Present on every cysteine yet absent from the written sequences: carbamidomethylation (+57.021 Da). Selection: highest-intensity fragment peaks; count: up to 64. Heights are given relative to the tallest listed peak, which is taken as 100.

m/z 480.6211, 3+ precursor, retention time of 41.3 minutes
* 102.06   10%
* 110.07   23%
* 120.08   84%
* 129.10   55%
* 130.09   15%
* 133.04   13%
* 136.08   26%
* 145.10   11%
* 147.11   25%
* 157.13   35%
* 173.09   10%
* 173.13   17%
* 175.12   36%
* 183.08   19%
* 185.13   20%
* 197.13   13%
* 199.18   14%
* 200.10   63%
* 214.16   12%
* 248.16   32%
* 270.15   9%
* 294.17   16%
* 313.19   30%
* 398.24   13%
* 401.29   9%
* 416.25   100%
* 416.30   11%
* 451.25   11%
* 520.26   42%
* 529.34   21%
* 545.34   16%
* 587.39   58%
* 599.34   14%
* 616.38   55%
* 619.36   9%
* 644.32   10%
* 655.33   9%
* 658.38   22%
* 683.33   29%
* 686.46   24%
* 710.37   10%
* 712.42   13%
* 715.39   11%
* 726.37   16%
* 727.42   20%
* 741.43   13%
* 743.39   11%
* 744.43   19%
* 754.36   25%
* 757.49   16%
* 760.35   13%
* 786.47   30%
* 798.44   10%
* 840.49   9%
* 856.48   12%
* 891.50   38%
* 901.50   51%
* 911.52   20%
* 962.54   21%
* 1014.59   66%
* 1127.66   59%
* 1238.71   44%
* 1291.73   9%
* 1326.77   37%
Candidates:
1. IAQLLDKELPATK, near certain
Modifications: none; Theoretical neutral mass: 1438.8395 Da; Mass error: +1.3 ppm; Intensity explained: 44%; Bonds covered: 11 of 12; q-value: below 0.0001; Source protein: Flagellar motor switch protein FliG (FUT82_13045, A0A0B7GRG0)
Matched peaks:
ion	m/z
y1	147.11
y2	248.16
y4	416.25
y5	529.34
y6	658.38
y7	786.47
y8	901.50
y9	1014.59
y10	1127.66
y12	1326.77
b2	185.13
b3	313.19
b8	911.52
y1-H2O	129.10
y1-NH3	130.09
y4-H2O	398.24
y11-NH3	1238.71
y11-H2O 2+	619.36
a2	157.13
internal PAT	270.15
immonium E	102.06
Likely co-fragmented peptide: RHPEYAVSVLLR (3+), giving y1 175.12, b2 294.17, y3 401.29, b4 520.26, y5 587.39, b5 683.33, y6 686.46, b6 754.36

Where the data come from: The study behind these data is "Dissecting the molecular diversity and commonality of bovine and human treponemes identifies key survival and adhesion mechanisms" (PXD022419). Conditions of this sample: organism: Treponema phagedenis; material: cell pellet. Enzyme: trypsin. Data acquired on Q Exactive.